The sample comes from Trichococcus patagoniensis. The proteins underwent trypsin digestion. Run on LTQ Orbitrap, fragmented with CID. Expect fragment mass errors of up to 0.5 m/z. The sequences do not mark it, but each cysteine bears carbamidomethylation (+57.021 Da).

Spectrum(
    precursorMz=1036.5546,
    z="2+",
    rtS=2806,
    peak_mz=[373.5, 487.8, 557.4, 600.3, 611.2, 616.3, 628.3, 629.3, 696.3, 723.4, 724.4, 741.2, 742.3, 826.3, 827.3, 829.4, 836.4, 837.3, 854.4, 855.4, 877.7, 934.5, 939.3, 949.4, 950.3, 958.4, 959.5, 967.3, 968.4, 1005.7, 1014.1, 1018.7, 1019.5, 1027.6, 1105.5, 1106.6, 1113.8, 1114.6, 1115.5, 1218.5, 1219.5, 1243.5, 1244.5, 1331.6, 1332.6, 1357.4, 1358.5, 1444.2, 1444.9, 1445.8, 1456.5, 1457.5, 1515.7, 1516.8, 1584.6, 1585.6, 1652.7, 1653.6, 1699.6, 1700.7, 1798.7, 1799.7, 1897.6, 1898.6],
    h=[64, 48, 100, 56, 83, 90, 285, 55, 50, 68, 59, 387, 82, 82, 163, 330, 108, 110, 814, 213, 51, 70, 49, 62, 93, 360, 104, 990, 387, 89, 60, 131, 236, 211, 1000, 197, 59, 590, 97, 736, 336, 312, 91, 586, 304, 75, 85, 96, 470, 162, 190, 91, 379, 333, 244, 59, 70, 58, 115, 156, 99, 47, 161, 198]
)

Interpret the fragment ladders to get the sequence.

Precursor record: m/z 1036.5546 | charge 2+ | neutral mass 2071.095 Da.

Reading the y ions from the C-terminus, with water plus a proton (19.018) as the start:
y(n) 616.3: +597.3 = a gap that this step does not resolve
y(n) 829.4: +213.1 = a gap that could be G + R, or N + V
y(n) 958.4: +129.0 = E
y(n) 1105.5: +147.1 = F
y(n) 1218.5: +113.0 = L/I
y(n) 1331.6: +113.1 = L/I
y(n) 1444.9: +113.3 = L/I
y(n) 1515.7: +70.8 = A
y(n) 1652.7: +137.0 = H
From the end of the y ladder to the whole peptide (MH+): 419.4 = a gap that this step does not resolve

The b series goes from the N-terminus, and its starting value is a proton (1.007):
b(n) 557.4: +556.4 = a gap that this step does not resolve
b(n) 628.3: +70.9 = A
b(n) 741.2: +112.9 = L/I
b(n) 854.4: +113.2 = L/I
b(n) 967.3: +112.9 = L/I
b(n) 1114.6: +147.3 = F
b(n) 1243.5: +128.9 = E
b(n) 1357.4: +113.9 = N
b(n) 1456.5: +99.1 = V
b(n) 1584.6: +128.1 = K/Q
b(n) 1699.6: +115.0 = D
b(n) 1798.7: +99.1 = V
Delta mass, final b ion to full peptide (MH+ minus water): 255.4 = a gap that could be R + V

Putting the steps together: [419.4 Da]HALLLFENV(K/Q)DV[255.4 Da]. This is not a full sequence. L is written for L/I.

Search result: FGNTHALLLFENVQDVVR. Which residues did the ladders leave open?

Gap 419.4 -> FGNT (419.180)
Gap 255.4 -> VR (255.170)
Whole peptide: calculated 2071.085 Da, measured 2071.095.

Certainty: very strong
Annotation: b5 (557.4); a6 (600.3); b6-NH3 (611.2); y5 (616.3); b6 (628.3); b6 isotope (629.3); b7 (741.2); b7 isotope (742.3); a8 (826.3); y14++ (827.3); y7 (829.4); b8-H2O (836.4); b8-NH3 (837.3); b8 (854.4); b8 isotope (855.4); y15++ (877.7); y16++ (934.5); a9 (939.3); b9-H2O (949.4); b9-NH3 (950.3); y8 (958.4); y8 isotope (959.5); b9 (967.3); b9 isotope (968.4); prec-H2O++ (1027.6); y9 (1105.5); y9 isotope (1106.6); b10 (1114.6); b10 isotope (1115.5); y10 (1218.5); y10 isotope (1219.5); b11 (1243.5); b11 isotope (1244.5); y11 (1331.6); y11 isotope (1332.6); b12 (1357.4); y12 (1444.9); y12 isotope (1445.8); b13 (1456.5); b13 isotope (1457.5); y13 (1515.7); y13 isotope (1516.8); b14 (1584.6); b14 isotope (1585.6); y14 (1652.7); y14 isotope (1653.6); b15 (1699.6); b16 (1798.7); b16 isotope (1799.7)